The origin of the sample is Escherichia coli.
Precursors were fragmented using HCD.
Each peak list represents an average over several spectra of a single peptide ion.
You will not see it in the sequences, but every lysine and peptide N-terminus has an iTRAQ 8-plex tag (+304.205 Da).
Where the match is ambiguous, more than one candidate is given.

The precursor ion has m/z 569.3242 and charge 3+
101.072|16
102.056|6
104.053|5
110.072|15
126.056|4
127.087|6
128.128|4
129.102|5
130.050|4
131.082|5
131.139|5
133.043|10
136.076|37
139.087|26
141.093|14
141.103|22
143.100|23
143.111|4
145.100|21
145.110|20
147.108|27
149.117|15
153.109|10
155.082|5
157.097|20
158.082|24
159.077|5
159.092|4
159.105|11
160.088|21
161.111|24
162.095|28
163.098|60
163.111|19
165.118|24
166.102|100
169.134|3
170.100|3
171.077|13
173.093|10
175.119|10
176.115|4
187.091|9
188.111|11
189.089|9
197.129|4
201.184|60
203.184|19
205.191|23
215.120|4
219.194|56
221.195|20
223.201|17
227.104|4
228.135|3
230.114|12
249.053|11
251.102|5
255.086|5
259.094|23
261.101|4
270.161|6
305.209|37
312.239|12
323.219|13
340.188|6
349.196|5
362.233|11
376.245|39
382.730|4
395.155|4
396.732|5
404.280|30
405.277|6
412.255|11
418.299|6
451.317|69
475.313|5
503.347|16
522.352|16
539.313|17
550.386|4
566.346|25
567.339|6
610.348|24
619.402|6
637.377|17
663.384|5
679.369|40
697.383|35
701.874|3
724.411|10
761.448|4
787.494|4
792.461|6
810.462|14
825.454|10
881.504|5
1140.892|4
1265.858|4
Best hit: AYASLATSADK
Estimated probability: 99%
Close rivals: none
PTMs: only the fixed ones | Chemical formula: C61[13C]14H124N18[15N]2O24 | Cleavages seen: 10 of 10 | From protein: Dihydroxy-acid dehydratase (ilvD, P05791) | Protein positions: 595-605
Peak annotations:
136.076 imm(Y)
305.209 whole tag
376.245 b(1)
451.317 y(1)
539.313 b(2)
566.346 y(2)
610.348 b(3)
637.377 y(3)
679.369 b(4)-H2O
697.383 b(4)
724.411 y(4)
792.461 b(5)-H2O
810.462 b(5)
825.454 y(5)
881.504 b(6)